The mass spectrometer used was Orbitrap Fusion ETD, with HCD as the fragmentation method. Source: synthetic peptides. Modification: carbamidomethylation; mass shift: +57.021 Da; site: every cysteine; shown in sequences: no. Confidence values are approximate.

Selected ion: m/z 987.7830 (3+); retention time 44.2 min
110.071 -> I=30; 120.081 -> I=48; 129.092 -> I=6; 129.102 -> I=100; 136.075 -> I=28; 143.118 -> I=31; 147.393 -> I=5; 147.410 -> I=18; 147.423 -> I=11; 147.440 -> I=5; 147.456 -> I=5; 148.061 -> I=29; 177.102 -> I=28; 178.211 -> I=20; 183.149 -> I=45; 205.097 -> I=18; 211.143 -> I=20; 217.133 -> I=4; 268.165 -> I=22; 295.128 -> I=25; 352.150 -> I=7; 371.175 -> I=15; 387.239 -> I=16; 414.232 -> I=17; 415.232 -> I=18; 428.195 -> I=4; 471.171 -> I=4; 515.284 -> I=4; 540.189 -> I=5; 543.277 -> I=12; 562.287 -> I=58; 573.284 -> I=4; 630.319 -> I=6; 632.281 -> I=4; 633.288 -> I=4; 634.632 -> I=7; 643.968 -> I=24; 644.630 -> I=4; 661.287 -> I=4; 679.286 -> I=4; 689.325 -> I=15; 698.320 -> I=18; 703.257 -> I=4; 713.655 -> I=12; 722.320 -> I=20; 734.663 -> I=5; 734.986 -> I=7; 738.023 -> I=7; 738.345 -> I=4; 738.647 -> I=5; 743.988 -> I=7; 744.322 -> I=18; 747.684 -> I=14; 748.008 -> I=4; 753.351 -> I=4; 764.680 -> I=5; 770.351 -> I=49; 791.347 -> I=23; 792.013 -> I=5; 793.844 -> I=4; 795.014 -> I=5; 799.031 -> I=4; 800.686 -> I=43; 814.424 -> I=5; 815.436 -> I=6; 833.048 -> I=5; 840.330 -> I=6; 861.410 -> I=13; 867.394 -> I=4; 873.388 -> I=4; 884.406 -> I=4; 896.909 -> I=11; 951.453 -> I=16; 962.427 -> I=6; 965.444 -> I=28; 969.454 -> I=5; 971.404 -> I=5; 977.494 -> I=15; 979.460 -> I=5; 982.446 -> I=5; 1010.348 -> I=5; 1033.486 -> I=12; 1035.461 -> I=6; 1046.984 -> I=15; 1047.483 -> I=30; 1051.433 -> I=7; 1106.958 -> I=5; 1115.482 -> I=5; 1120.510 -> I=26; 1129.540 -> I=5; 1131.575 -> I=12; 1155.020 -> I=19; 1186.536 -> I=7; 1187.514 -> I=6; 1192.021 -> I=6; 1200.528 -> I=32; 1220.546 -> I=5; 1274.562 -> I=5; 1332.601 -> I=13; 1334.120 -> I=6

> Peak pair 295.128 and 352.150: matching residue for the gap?
Spacing 57.022 -> glycine (G), residue mass 57.021.

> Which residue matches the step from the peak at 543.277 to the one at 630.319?
A difference of 87.042 is observed; it matches serine (S), residue mass 87.032.

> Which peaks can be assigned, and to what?
y_1	148.061
y_2	295.128
y_3	352.150
y_5	562.287
y_6	722.320
y_20²⁺	1274.562
b_4	414.232
b_5	543.277
b_6	630.319
b_8	814.424
b_9	977.494
b_15²⁺	896.909
b_16²⁺	965.444
b_17²⁺	1046.984
b_18²⁺	1120.510
b_19²⁺	1200.528
b_22²⁺	1334.120
y_10-H2O²⁺	633.288
b_19-NH3²⁺	1192.021
a_2	143.118
a_5	515.284
int. PIG	268.165
int. CPI	371.175
int. PIGF	415.232
int. CPIG	428.195
int. YFC	471.171
imm H	110.071
imm F	120.081
imm Y	136.075
b_17²⁺ M+1	1047.483

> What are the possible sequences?
GLKDESLAYIYHCQNHYFCPIGFE (confidence 99%)